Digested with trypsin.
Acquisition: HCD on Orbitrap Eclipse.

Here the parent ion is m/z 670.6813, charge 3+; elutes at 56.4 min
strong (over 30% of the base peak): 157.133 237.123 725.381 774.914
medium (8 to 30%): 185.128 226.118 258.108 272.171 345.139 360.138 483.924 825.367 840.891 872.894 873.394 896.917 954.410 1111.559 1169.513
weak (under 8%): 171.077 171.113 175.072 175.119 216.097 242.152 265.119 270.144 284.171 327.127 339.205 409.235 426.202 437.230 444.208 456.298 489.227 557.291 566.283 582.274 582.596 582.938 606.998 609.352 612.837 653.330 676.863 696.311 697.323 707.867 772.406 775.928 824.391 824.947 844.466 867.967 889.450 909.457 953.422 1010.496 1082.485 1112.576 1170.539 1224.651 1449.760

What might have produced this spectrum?
SSTSVVPQITTHYTVHPR (near certain, 99%)

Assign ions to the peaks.
b2 (175.072), y1 (175.119), int. PQ (226.118), int. YT-CO (237.123), b3-H2O (258.108), int. YT (265.119), y2 (272.171), b4-H2O (345.139), y3 (409.235), b5-H2O (444.208), y5 (609.352), y10++ (612.837), y11++ (676.863), y12++ (725.381), y6 (772.406), y13++ (774.914), y15++ (867.967), y7 (909.457), y9 (1111.559), y10 (1224.651), y12 (1449.760)

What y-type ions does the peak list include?
y1, y2, y3, y5, y6, y7, y9, y10, y11, y12, y13 and y15.

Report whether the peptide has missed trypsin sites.
No, none.